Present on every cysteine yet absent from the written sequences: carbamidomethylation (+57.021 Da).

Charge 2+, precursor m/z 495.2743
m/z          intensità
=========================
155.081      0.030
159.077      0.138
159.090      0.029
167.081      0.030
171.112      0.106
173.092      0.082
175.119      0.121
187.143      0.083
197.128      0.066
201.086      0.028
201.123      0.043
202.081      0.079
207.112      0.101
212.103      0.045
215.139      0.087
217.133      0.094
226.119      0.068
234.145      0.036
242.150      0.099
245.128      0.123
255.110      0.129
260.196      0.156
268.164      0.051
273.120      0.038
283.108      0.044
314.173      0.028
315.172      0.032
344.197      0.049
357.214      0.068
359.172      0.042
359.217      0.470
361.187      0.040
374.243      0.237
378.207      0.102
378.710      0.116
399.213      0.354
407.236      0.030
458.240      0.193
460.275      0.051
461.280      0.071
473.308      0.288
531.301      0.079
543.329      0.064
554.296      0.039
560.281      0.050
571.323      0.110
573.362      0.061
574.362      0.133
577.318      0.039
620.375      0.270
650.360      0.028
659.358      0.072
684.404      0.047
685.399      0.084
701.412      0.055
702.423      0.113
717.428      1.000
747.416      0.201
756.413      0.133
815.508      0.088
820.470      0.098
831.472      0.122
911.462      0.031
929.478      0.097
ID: ASNPFVNLK [0.99]
Formula: C45H72N12O13
Calculated monoisotopic mass: 988.5342 Da
Precursor error: -0.1 ppm
Explained intensity: 51%
Cleavages seen: 6 of 8
Precursor neutral mass: 988.534 Da
Fragment ions: 159.077 b2, 202.081 internal SN, 212.103 internal NP, 245.128 a3, 255.110 b3-H2O, 260.196 y2, 273.120 b3, 344.197 internal PFV, 357.214 y3-NH3, 359.172 internal NPF, 359.217 y6²⁺, 361.187 internal FVN, 374.243 y3, 458.240 internal NPFV, 473.308 y4, 571.323 internal PFVNL, 620.375 y5, 717.428 y6, 831.472 y7

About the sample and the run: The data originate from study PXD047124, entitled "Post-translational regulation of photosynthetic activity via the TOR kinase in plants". This one is from Nicotiana benthamiana. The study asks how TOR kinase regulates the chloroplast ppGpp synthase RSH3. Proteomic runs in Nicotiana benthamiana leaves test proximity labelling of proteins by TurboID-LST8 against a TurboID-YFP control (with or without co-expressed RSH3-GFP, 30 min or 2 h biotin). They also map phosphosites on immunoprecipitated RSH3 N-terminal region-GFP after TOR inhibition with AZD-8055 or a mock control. Recorded for this sample: material: leaf; treatment: biotin labelling; time: 30 min; extract: streptavidin enrichment of biotinylated proteins. The digesting enzyme was trypsin. Fragmentation: HCD; instrument: Q Exactive.